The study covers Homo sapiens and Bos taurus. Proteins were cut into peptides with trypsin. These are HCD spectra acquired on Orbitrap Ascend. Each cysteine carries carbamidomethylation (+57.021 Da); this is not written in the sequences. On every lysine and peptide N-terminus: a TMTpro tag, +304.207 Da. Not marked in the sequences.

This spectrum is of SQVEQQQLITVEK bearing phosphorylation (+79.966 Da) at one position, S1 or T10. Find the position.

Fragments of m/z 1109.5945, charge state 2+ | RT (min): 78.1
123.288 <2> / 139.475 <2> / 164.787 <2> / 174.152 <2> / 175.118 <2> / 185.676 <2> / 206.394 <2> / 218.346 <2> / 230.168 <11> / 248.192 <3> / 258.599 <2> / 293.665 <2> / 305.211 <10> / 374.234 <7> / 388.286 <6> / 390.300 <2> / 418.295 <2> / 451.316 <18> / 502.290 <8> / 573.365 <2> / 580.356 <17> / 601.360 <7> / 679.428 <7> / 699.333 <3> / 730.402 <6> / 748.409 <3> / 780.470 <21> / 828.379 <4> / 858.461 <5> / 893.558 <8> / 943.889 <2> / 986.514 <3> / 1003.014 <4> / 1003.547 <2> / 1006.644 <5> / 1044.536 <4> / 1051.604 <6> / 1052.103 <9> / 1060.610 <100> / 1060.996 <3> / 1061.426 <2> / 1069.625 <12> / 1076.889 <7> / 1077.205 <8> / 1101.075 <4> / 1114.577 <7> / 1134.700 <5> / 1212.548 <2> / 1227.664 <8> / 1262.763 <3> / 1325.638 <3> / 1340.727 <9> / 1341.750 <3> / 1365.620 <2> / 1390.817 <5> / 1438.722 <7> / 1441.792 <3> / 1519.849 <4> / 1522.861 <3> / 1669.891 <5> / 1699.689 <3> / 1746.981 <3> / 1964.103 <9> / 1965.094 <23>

y_4 at 780.470, y_5 at 893.558 and b_9 at 1438.722 will fit S1 but will not fit T10. Assigned site S1: S[Phospho]QVEQQQLITVEK.

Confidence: firm
Interpreted peaks:
- intact tag, 305.211
- y_1, 451.316
- b_2-H3PO4, 502.290
- y_2, 580.356
- b_3-H3PO4, 601.360
- y_3, 679.428
- b_3, 699.333
- b_4-H3PO4, 730.402
- y_4, 780.470
- b_4, 828.379
- b_5-H3PO4, 858.461
- y_5, 893.558
- b_6-H3PO4, 986.514
- y_6, 1006.644
- prec-H3PO4++, 1060.610
- prec-NH3++, 1101.075
- b_7-H3PO4, 1114.577
- y_7, 1134.700
- b_7, 1212.548
- b_8-H3PO4, 1227.664
- y_8, 1262.763
- b_8, 1325.638
- b_9-H3PO4, 1340.727
- y_9, 1390.817
- b_9, 1438.722
- b_10-H3PO4, 1441.792
- y_10, 1519.849
- b_12-H3PO4, 1669.891
- y_12, 1746.981